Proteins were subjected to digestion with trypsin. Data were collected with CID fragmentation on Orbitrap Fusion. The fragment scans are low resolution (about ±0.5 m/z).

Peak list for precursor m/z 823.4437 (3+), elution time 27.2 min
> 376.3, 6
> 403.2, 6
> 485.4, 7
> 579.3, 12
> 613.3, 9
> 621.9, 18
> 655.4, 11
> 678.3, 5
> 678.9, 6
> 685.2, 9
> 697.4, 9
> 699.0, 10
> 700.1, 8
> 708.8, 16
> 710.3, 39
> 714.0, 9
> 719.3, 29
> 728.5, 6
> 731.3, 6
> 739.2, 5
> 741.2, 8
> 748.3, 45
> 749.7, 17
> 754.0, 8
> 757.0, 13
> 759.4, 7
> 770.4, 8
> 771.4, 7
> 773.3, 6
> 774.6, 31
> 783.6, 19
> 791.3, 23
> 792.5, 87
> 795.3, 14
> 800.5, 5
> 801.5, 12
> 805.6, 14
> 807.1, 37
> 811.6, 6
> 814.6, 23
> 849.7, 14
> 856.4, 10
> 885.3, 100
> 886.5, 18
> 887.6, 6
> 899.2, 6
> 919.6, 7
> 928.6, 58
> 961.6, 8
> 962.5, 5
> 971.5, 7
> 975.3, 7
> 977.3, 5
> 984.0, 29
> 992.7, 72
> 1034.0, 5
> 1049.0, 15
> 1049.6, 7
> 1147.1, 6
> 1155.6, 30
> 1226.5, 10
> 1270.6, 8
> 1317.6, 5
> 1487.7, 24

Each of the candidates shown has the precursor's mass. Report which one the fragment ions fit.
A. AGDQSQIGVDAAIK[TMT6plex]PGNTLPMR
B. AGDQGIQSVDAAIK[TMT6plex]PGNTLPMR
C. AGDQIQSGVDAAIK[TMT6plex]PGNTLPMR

Answer: C
b and y ions matched: 17 for A, 16 for B and 21 for C.

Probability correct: 0.99
Fragment annotation: y3 (403.2), y6 (731.3), y9 2+ (621.9), y11 2+ (714.0), y12 2+ (749.7), y13 2+ (807.1), y16 2+ (928.6), y17 2+ (992.7), y18 2+ (1049.0), b5 (485.4), b6 (613.3), b9 (856.4), b10 (971.5), b13 (1226.5), b14 2+ (792.5), b18 2+ (977.3), y7-H2O (770.4), y16-H2O 2+ (919.6), b8-H2O (739.2), b14-H2O 2+ (783.6), y8 or y15 2+ (885.3), y17-NH3 2+ or y17-H2O 2+ (984.0)